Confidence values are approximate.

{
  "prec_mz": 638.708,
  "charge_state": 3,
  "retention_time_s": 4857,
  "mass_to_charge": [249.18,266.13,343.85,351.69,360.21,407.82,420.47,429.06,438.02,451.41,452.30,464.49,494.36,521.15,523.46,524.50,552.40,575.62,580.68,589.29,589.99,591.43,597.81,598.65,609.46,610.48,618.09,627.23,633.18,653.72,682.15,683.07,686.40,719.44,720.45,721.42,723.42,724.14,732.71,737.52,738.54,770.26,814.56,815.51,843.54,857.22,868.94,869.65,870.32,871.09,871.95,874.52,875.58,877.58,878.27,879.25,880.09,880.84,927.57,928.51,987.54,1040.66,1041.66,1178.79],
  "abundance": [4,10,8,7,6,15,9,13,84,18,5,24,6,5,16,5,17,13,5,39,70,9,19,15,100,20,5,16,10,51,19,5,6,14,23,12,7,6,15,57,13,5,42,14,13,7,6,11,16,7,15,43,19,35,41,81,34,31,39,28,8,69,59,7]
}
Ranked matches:
- (tmtpro)-AFYQLIHQGTK(tmtpro) (99%)
Theoretical neutral mass: 1913.1020 Da; Intensity explained: 60%; Backbone bonds with an ion: 10 of 10; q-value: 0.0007; Source protein: Glucose-6-phosphate isomerase (Gpi, P06745); Position in protein: 390-400; Cleavage: one end was not made by the enzyme
Identified fragments: y1 = 451.41; y2 = 552.40; y3 = 609.46; y4 = 737.52; y5 = 874.52; y5^2 = 438.02; y6 = 987.54; y6^2 = 494.36; y10^2 = 770.26; b2 = 523.46; b3 = 686.40; b3^2 = 343.85; b4 = 814.56; b4^2 = 407.82; b5 = 927.57; b5^2 = 464.49; b6 = 1040.66; b6^2 = 521.15; b7^2 = 589.29; b8^2 = 653.72; b9^2 = 682.15; b10^2 = 732.71; y3-18 = 591.43; y4-18 = 719.44; y4-17 = 720.45; b10-18^2 = 723.42; y1 M+1 = 452.30; b2 M+1 = 524.50; y3 M+1 = 610.48; y4-17 M+1 = 721.42; y4 M+1 = 738.54; b4 M+1 = 815.51; y5 M+1 = 875.58; b5 M+1 = 928.51

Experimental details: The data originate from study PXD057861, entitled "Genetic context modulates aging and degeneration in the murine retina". Sample species: Mus musculus. Sample details: material: retina; mixed conditions: nine mouse strains at 4, 12 and 18 months, both sexes, plus pooled carrier channel. Protease for the digest: trypsin. Recorded with CID fragmentation (instrument: Orbitrap Eclipse). Expect fragment mass errors of up to 0.5 m/z.